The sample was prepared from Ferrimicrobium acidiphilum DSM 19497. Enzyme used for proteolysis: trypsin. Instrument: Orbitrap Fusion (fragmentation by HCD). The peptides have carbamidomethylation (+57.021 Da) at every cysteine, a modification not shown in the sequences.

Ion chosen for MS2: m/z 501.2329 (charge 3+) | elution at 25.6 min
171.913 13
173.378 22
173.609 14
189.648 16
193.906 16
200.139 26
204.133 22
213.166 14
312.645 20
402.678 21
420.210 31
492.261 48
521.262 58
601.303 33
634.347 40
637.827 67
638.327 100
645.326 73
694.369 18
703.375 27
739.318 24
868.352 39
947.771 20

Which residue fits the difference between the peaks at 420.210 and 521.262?
They sit 101.052 apart, and that matches threonine (T) (residue mass 101.048).

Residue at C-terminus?
K, that is, lysine.

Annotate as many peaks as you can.
204.133 [y2+], 420.210 [y4+], 521.262 [y5+], 634.347 [y6+], 312.645 [b5++], 739.318 [b6+], 868.352 [b7+]

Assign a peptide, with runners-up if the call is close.
HPELM[Oxidation]DEITTN[Deamidated]GK
Reliability: very likely, 90%

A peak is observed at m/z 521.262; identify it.
For m/z 521.262, the assignment is y5+: the last 5 residues (TTNGK), charge 1+.